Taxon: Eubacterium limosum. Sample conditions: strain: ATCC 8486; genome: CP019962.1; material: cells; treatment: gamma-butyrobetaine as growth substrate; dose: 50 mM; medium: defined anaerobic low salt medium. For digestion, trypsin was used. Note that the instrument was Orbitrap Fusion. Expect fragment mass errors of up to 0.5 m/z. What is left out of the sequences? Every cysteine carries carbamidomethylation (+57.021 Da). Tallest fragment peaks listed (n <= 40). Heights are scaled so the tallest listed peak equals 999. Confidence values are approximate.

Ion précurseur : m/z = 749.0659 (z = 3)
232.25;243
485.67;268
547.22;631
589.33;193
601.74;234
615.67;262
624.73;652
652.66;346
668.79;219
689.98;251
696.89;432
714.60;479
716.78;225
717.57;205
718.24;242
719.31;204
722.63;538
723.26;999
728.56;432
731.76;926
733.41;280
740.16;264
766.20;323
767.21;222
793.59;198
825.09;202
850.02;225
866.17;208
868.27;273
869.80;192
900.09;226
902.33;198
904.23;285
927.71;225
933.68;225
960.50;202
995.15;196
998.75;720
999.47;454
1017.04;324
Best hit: IVIIAGFQGVNENDDITTLGR 90%
Modified residues: none
Mass error: +0.4 ppm
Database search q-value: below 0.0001
Precursor neutral mass: 2244.176 Da
What each peak is:
ion	m/z
y(2)	232.25
y(5)	547.22
y(11) 2+	624.73
b(7)	714.60
y(14) 2+	766.20
b(15) 2+	793.59
b(16) 2+	850.02
y(17) 2+	904.23
y(18) 2+	960.50
b(10)	998.75
y(19) 2+	1017.04